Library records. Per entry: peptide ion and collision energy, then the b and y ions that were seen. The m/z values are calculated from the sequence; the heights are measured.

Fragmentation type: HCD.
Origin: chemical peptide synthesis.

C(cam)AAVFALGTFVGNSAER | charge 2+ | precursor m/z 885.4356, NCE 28
175.12	5	y1
232.08	18	b2
303.11	81	b3
304.16	2	y2
375.20	3	y3
402.18	32	b4
462.23	5	y4
549.25	11	b5
576.27	5	y5
620.29	22	b6
633.30	31	y6
732.36	19	y7
733.37	16	b7
734.38	3	y14(2+)
790.39	4	b8
879.43	21	y8
891.44	3	b9
980.48	22	y9
1037.50	100	y10
1038.51	33	b10
1137.58	2	b11
1150.59	43	y11
1221.62	40	y12
1368.69	51	y13
1467.76	10	y14
1538.80	4	y15

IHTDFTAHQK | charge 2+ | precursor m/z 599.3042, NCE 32
147.11	7	y1
251.15	100	b2
275.17	11	y2
352.20	8	b3
412.23	16	y3
462.22	2	b8(2+)
467.22	2	b4
474.23	7	y8(2+)
483.27	6	y4
526.25	5	b9(2+)
542.76	49	y9(2+)
584.32	20	y5
731.38	12	y6
786.38	3	b7
846.41	16	y7
923.44	5	b8
947.46	87	y8
1084.52	3	y9

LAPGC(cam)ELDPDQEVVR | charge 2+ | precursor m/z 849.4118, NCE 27
175.12	1	y1
630.36	3	y5
680.31	1	y11(2+)
757.35	100	y13(2+)
792.87	5	y14(2+)
842.44	22	y7
957.46	8	y8
1070.55	4	y9
1199.59	2	y10
1416.64	2	y12
1513.70	2	y13

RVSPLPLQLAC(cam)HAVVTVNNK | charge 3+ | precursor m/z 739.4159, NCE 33
147.11	40	y1
261.16	25	y2
325.70	32	b6(2+)
343.21	6	b3
375.20	33	y3
382.24	5	b7(2+)
446.27	15	b8(2+)
474.27	5	y4
491.28	15	y9(2+)
502.82	20	b9(2+)
538.33	5	b10(2+)
553.35	88	b5
575.31	20	y5
674.38	24	y6
686.88	40	b12(2+)
722.40	100	b13(2+)
763.48	31	b7
771.93	69	b14(2+)
773.45	22	y7
821.47	47	b15(2+)
844.49	28	y8
871.99	6	b16(2+)
891.54	39	b8
978.55	6	b18(2+)
981.55	7	y9
1004.63	5	b9
1075.66	31	b10
1141.58	6	y10
1212.62	16	y11
1235.69	35	b11

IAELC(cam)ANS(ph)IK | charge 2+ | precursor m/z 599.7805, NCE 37
147.11	41	y1
185.13	100	b2
260.20	19	y2
314.17	47	b3
427.20	5	y3
443.20	4	y7(2+)
541.24	5	y4
612.28	22	y5
772.31	15	y6
885.39	18	y7
1014.43	5	y8
1085.47	12	y9

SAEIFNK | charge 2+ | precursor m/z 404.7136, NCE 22
147.11	4	y1
159.08	59	b2
261.16	13	y2
288.12	20	b3
325.68	2	y5(2+)
361.20	4	y6(2+)
401.20	4	b4
408.22	30	y3
521.31	37	y4
650.35	100	y5
721.39	11	y6

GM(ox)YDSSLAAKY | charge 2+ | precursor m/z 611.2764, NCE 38
182.08	11	y1
205.06	100	b2
310.18	94	y2
368.13	9	b3
381.21	39	y3
452.25	40	y4
483.15	5	b4
565.33	11	y5
652.37	11	y6
739.40	25	y7
854.43	26	y8
1017.49	29	y9

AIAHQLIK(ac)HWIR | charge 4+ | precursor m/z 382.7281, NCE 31
175.12	39	y1
185.13	11	b2
288.20	30	y2
306.17	24	y4(2+)
391.23	25	y5(2+)
424.92	53	y9(3+)
447.77	11	y6(2+)
448.59	23	y10(3+)
474.28	100	y3
504.31	13	y7(2+)
568.34	11	y8(2+)
611.34	93	y4
634.37	1	b6
636.87	9	y9(2+)
672.39	4	y10(2+)
781.45	53	y5
894.53	29	y6
1007.61	14	y7
1135.67	7	y8

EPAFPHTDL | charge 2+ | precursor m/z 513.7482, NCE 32
132.10	8	y1
227.10	2	b2
247.13	3	y2
348.18	2	y3
365.18	4	y6(2+)
449.23	5	y8(2+)
485.24	26	y4
582.29	100	y5
729.36	11	y6
800.39	11	y7

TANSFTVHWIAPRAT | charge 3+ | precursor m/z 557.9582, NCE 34
120.07	4	y1
173.09	69	b2
287.14	5	b3
347.20	3	y3
374.17	3	b4
444.26	46	y4
476.26	57	y8(2+)
515.29	74	y5
521.24	1	b5
525.80	7	y9(2+)
576.32	17	y10(2+)
628.38	87	y6
649.85	20	y11(2+)
693.37	24	y12(2+)
741.39	7	b13(2+)
750.39	37	y13(2+)
785.91	9	y14(2+)
814.46	100	y7
951.52	67	y8
1050.58	16	y9
1151.63	14	y10
1298.70	3	y11

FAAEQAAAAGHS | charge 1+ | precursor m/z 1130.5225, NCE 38
219.11	100	b2
243.11	99	y2
290.15	97	b3
300.13	61	y3
371.17	49	y4
419.19	33	b4
442.20	36	y5
513.24	22	y6
547.25	16	b5
584.28	12	y7
618.29	24	b6
689.33	13	b7
760.36	5	b8